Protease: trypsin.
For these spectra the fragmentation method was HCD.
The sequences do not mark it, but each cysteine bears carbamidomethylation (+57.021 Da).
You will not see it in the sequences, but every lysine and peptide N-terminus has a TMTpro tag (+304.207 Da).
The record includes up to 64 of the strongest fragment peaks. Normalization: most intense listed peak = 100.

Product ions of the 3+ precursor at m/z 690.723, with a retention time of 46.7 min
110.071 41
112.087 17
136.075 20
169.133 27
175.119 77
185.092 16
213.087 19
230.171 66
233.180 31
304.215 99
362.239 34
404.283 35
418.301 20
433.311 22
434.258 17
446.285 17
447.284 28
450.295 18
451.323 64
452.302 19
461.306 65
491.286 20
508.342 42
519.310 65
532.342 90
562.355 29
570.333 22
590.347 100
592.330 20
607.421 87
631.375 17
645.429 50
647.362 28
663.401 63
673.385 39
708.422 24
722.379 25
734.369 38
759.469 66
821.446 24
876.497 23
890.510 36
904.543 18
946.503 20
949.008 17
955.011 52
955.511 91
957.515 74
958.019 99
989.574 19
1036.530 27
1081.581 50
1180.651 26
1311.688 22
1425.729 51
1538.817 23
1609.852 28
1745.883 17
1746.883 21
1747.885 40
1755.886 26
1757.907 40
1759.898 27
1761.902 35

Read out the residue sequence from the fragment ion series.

Converting the precursor at m/z 690.723 (3+) to neutral mass gives 2069.147 Da.

y series, reading in from the C-terminus, initial value water plus a proton (19.018):
y1 175.119: +156.101 = R
y2 607.421: +432.302 = K(+304.21)
y ion 1081.581: +474.160 = a gap, left open
y ion 1180.651: +99.070 = V
y ion 1311.688: +131.037 = M
y ion 1425.729: +114.041 = N
y ion 1538.817: +113.088 = L/I
y ion 1609.852: +71.035 = A
MH+ exceeds the last y ion by 460.30, corresponding to possibly R, or G + V, after taking off the terminal +304.21

b ladder as read from the N-terminus, with a proton (1.007) as the base:
b1 362.239: +361.232 = G with the terminal +304.21
b2 461.306: +99.067 = V
b3 532.342: +71.036 = A
b4 645.429: +113.087 = L/I
b5 759.469: +114.040 = N
b6 890.510: +131.041 = M
b7 989.574: +99.064 = V

So far the sequence reads GVALNMV<474.160>KR, with masses in place of the unread parts. Read L as L or I.

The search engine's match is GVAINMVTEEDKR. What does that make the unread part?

- TEED: calculated 474.160, observed 474.160
Peptide mass: 2069.144 Da (calculated).

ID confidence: 99%
Ions assigned:
R-NH3 immonium: 112.087
y1: 175.119
y2^2+: 304.215
b1: 362.239
a2: 433.311
b2: 461.306
b3: 532.342
y2: 607.421
b4: 645.429
b5: 759.469
b6: 890.510
b7: 989.574
y6: 1081.581
y7: 1180.651
y8: 1311.688
y9: 1425.729
y10: 1538.817
y11: 1609.852